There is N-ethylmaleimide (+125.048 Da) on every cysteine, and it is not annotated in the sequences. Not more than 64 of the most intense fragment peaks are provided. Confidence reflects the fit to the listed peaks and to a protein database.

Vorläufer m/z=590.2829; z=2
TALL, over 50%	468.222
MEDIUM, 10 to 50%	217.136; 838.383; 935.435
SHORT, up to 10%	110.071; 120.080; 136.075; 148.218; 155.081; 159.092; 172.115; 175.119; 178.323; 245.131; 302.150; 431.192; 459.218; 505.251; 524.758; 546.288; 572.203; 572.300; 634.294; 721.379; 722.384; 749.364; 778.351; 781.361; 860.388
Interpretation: MLPGFEGWSR (99%)
Mods: none
Molecular formula: C54H78N14O14S
Calculated mass: 1178.5543 Da
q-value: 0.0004
Peptide ends: one end was not made by the enzyme
Order not fixed by the main ion series: G7-S9
Fragment ions: y1 = 175.119, y4 = 505.251, y5 = 634.294, y6 = 781.361, y7 = 838.383, y8 = 935.435, y8++ = 468.222, y9++ = 524.758, b2 = 245.131, y8-H2O++ = 459.218, a2 = 217.136, internal-PG = 155.081, internal-PGF = 302.150, internal-PGFE = 431.192, imm(F) = 120.080, imm(W) = 159.092

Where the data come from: The study's record names Yarrowia lipolytica and Rhodotorula toruloides. Recorded for this sample: strain: IFO0880; material: cells; method: label-free data-dependent acquisition, Orbitrap Fusion Lumos. Proteins were digested with trypsin. The experiment used HCD for fragmentation.